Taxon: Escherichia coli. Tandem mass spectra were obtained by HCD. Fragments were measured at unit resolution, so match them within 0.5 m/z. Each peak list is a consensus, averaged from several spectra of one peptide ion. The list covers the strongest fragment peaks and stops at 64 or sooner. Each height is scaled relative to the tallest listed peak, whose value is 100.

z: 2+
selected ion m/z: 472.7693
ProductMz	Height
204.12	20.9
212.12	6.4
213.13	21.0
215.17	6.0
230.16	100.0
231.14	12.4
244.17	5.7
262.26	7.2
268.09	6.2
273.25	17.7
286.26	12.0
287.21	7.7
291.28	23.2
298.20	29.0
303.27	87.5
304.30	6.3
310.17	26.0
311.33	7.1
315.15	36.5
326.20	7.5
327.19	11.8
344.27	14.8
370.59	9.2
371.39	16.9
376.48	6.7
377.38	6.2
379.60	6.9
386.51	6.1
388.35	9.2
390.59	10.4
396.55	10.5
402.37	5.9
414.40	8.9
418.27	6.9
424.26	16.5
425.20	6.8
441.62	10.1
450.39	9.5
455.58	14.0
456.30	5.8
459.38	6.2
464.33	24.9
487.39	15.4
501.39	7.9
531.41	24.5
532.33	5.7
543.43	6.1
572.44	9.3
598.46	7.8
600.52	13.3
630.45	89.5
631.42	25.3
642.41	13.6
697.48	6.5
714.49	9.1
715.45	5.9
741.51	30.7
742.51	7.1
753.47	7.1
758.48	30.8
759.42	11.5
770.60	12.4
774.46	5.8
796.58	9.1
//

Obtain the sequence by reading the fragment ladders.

Neutral mass 943.524 Da (precursor m/z 472.7693, 2+).

y series from the C-terminal end, starting value H2O + H+ (19.018):
y2 303.27: +284.25 = a gap, perhaps F + H, or H + M(+15.99), or K/Q + R
y3 418.27: +115.00 = D
y4 531.41: +113.14 = L/I
y5 630.45: +99.04 = V
y6 758.48: +128.03 = K/Q
Delta mass, final y ion to intact peptide (MH+): 186.05 = W

b ions in order from the N-terminus, measured from a proton (1.007):
b2 315.15: +314.14 = a gap, perhaps K/Q + W
b3 414.40: +99.25 = V
b5 642.41: +228.01 = a gap, perhaps D + L/I, or E + V, or M + P, or N + N
b6 770.60: +128.19 = K/Q
Gap between the last b ion and the whole peptide (MH+, less water): 155.92 = R

The peptide assignment is WQVLDKR, for which the calculated mass is 943.524 Da. These steps cannot tell L from I or K from Q.

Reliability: 0.99
Peak identities: y5 (630.45); y2 (303.27); b2 (315.15); y6 (758.48); y6-NH3 (741.51); b2-NH3 (298.20); y5 M+1 (631.42); y4 (531.41); b5 (642.41); b6 (770.60); y2-NH3 (286.26); y6 M+1 (759.42); b3 (414.40); b6-NH3 (753.47); y3 (418.27); y4 M+1 (532.33)